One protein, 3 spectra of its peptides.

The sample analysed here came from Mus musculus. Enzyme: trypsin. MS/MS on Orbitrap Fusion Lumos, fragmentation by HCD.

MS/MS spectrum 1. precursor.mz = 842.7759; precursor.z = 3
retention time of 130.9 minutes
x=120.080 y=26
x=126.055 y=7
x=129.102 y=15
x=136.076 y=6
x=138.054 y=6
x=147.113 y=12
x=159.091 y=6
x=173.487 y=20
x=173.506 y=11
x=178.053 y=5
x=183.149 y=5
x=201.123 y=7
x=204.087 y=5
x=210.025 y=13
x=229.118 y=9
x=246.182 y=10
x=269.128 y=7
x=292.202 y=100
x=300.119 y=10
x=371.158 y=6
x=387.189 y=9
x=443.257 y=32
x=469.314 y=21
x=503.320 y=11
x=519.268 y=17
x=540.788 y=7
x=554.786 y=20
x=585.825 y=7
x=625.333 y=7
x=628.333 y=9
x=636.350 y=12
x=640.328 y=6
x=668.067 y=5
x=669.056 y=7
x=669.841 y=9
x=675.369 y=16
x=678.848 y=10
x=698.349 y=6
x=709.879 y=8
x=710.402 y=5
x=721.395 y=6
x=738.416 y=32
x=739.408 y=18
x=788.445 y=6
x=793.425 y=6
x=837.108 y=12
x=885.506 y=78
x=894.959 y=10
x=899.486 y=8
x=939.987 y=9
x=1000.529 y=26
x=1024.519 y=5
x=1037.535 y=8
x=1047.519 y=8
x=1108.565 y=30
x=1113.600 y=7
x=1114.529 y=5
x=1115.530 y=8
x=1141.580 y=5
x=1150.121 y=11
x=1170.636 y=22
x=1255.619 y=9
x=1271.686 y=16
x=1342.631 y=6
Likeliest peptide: NGPLKDIPSDAFTGLDPLGDKEVK - confident
Identified fragments: F immonium at 120.080, y(1)-H2O at 129.102, y(1) at 147.113, int(DI-CO) at 201.123, int(DI) at 229.118, y(2) at 246.182, b(3) at 269.128, int(PSD) at 300.119, int(PSDA) at 371.158, int(TGLD) at 387.189, y(8)²⁺ at 443.257, y(4) at 503.320, b(10)²⁺ at 519.268, b(11)²⁺ at 554.786, y(11)²⁺ at 585.825, b(6) at 625.333, y(12)²⁺ at 636.350, int(PLGDKE) at 640.328, b(13)-H2O²⁺ at 669.841, y(6) at 675.369, b(13)²⁺ at 678.848, b(14)-H2O²⁺ at 698.349, y(13)²⁺ at 709.879, b(7)-NH3 at 721.395, b(7) at 738.416, y(7) at 788.445, prec-NH3³⁺ at 837.108, y(8) at 885.506, y(17)²⁺ at 894.959, y(9) at 1000.529, b(10) at 1037.535, b(11) at 1108.565, y(10) at 1113.600, y(11) at 1170.636, b(12) at 1255.619, y(12) at 1271.686

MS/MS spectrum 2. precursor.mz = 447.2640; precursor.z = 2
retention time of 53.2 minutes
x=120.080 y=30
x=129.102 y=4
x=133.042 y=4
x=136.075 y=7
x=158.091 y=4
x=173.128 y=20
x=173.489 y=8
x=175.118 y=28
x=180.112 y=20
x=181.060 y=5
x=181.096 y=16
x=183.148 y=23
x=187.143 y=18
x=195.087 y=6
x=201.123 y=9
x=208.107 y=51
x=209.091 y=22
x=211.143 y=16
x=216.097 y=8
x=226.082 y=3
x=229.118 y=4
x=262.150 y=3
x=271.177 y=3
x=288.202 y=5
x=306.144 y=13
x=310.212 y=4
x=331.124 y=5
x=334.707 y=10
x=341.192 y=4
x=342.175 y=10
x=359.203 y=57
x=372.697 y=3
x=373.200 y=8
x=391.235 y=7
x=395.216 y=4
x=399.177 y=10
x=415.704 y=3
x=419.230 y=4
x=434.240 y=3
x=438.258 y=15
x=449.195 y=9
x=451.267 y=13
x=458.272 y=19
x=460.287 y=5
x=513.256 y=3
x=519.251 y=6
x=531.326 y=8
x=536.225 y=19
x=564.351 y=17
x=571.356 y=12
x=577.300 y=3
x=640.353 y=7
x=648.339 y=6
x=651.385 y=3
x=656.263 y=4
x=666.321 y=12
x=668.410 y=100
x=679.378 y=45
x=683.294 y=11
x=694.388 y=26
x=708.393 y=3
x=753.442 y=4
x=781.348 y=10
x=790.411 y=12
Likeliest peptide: QPPLVPSR - confident
Identified fragments: y(1)-NH3 at 158.091, y(1) at 175.118, int(PL-CO) at 183.148, b(2)-H2O at 208.107, b(2)-NH3 at 209.091, int(PL) at 211.143, y(2) at 262.150, b(3)-NH3 at 306.144, int(PLV) at 310.212, y(6)²⁺ at 334.707, y(3)-H2O at 341.192, y(3)-NH3 at 342.175, y(3) at 359.203, b(4)-NH3 at 419.230, prec-H2O²⁺ at 438.258, y(4) at 458.272, y(5) at 571.356, y(6)-NH3 at 651.385, y(6) at 668.410
Further peaks fit a co-eluting peptide: GHFGPC[Carbamidomethyl]FSC[Carbamidomethyl]NR (3+, m/z 446.85): b(2) at 195.087, b(4) at 399.177, y(3) at 449.195, y(4) at 536.225, b(6) at 656.263, y(5) at 683.294

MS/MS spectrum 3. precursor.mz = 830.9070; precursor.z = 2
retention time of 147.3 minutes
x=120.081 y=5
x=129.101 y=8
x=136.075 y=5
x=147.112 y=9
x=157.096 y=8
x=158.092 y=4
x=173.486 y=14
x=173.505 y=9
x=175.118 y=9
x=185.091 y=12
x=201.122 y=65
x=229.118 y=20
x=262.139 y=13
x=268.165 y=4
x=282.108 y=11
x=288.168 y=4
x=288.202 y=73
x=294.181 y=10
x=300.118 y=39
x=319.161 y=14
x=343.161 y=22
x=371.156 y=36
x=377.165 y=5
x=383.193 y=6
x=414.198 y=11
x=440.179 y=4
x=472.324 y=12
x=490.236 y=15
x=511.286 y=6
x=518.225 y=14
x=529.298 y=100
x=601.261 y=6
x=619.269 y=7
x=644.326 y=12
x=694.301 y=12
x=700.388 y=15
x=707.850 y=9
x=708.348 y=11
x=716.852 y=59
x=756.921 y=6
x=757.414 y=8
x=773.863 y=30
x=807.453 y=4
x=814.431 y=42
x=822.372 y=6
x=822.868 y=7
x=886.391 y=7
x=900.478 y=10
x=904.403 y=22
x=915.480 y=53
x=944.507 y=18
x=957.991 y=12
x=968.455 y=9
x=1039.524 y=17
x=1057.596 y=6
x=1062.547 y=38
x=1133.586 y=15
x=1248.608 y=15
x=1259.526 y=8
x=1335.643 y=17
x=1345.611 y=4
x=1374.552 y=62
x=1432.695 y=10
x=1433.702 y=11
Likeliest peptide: DIPSDAFTGLDPLGDK - confident
Identified fragments: F immonium at 120.081, y(1)-H2O at 129.101, y(1) at 147.112, int(PS-CO) at 157.096, int(PS) at 185.091, a(2) at 201.122, b(2) at 229.118, y(2) at 262.139, int(PLG) at 268.165, int(PSD-H2O) at 282.108, int(PSD) at 300.118, y(3) at 319.161, int(PSDA) at 371.156, int(GLDP) at 383.193, y(5)-H2O at 511.286, int(PSDAF) at 518.225, y(5) at 529.298, int(PSDAFT) at 619.269, y(6) at 644.326, y(14)-H2O²⁺ at 707.850, y(14)-H2O²⁺ iso1 at 708.348, y(14)²⁺ at 716.852, y(7) at 757.414, y(8) at 814.431, b(9)-H2O at 886.391, b(9) at 904.403, y(9) at 915.480, y(10) at 1062.547, y(11) at 1133.586, y(12) at 1248.608, y(13) at 1335.643, y(14) at 1432.695, y(14) iso1 at 1433.702

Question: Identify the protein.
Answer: Disabled homolog 2 (Dab2, P98078).

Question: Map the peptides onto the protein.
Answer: NGPLKDIPSDAFTGLDPLGDKEVK (624-647), DIPSDAFTGLDPLGDK (629-644), QPPLVPSR (660-667).

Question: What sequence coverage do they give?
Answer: 32 of 766 residues (4%).